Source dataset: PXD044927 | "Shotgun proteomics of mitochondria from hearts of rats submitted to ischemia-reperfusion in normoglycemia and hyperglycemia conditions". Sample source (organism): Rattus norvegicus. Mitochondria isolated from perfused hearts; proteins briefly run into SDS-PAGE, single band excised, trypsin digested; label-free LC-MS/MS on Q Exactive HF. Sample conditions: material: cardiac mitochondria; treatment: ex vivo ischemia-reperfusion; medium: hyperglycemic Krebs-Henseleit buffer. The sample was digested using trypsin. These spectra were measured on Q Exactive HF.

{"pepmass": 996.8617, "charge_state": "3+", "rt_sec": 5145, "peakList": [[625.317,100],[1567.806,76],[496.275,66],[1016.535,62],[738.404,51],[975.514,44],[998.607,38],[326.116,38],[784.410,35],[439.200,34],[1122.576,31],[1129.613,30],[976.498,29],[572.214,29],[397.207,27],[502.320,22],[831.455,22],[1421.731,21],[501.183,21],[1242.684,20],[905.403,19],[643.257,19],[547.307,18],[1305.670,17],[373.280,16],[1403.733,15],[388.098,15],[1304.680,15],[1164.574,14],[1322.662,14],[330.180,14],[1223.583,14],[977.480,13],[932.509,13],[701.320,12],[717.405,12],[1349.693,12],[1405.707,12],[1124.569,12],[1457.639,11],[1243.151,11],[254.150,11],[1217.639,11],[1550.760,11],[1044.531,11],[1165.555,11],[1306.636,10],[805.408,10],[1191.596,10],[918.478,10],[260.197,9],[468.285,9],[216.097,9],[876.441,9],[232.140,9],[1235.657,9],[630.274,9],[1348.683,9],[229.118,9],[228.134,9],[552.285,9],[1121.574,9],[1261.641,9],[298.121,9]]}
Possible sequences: {"GLYGIKEDVFLSVPC(+125.05)ILGQNGISDVVK": "very strong"}
Monoisotopic mass: 2987.5678 Da | Intensity explained: 40% | Backbone bonds with an ion: 14 of 26 | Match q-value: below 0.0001 | Neutral mass: 2987.563 Da | Stretches of unproven order: G1-I5, K6-D8, S12-V13, P14-C15, G18-Q19, G21-I22, S23-D24
Peak identities: 439.200 [PC(+125.05)I internal]; 547.307 [y5]; 552.285 [PC(+125.05)IL internal]; 717.405 [y7]; 784.410 [y14++]; 831.455 [y8]; 876.441 [b8]; 975.514 [b9]; 1016.535 [y10]; 1122.576 [b10]; 1129.613 [y11]; 1217.639 [b11-H2O]; 1235.657 [b11]; 1242.684 [y12]; 1243.151 [y22++]; 1304.680 [b12-H2O]; 1305.670 [b12-NH3]; 1322.662 [b24++]; 1403.733 [b13-H2O]; 1421.731 [b26++]; 1550.760 [y14-NH3]; 1567.806 [y14]